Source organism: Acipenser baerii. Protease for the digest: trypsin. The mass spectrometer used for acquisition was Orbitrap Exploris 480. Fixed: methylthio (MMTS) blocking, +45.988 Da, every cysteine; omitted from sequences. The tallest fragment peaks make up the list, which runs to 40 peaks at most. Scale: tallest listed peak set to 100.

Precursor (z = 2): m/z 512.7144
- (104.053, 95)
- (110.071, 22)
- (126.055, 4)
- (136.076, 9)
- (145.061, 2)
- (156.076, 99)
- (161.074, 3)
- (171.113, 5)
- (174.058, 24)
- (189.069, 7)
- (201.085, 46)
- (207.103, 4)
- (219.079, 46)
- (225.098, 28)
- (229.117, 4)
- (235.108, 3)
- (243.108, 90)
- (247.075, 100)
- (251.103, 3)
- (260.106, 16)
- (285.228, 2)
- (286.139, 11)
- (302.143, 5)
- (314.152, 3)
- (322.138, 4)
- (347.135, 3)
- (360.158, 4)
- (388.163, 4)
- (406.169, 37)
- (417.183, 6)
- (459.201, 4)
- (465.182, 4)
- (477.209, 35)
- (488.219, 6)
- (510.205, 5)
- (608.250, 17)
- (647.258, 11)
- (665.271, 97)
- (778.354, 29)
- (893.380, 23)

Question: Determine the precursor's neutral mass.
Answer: In daltons, 1023.414, from (m/z − 1.00728) × 2.

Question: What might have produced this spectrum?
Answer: MDIGMAYSH, probability 99%

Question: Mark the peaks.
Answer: 104.053 [imm. M], 110.071 [imm. H], 136.076 [imm. Y], 156.076 [y1], 161.074 [internal-GM-CO], 171.113 [internal-IG], 189.069 [internal-GM], 219.079 [a2], 225.098 [y2-H2O], 229.117 [internal-DI], 235.108 [internal-AY], 243.108 [y2], 247.075 [b2], 251.103 [internal-YS], 260.106 [internal-GMA], 286.139 [internal-DIG], 322.138 [internal-AYS], 360.158 [b3], 388.163 [y3-H2O], 406.169 [y3], 417.183 [b4], 459.201 [y4-H2O], 477.209 [y4], 608.250 [y5], 647.258 [y6-H2O], 665.271 [y6], 778.354 [y7], 893.380 [y8]

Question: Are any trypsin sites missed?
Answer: No.

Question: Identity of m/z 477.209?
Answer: The peak at m/z 477.209 is the ion y4, which here means the last 4 residues (AYSH), charge 1+.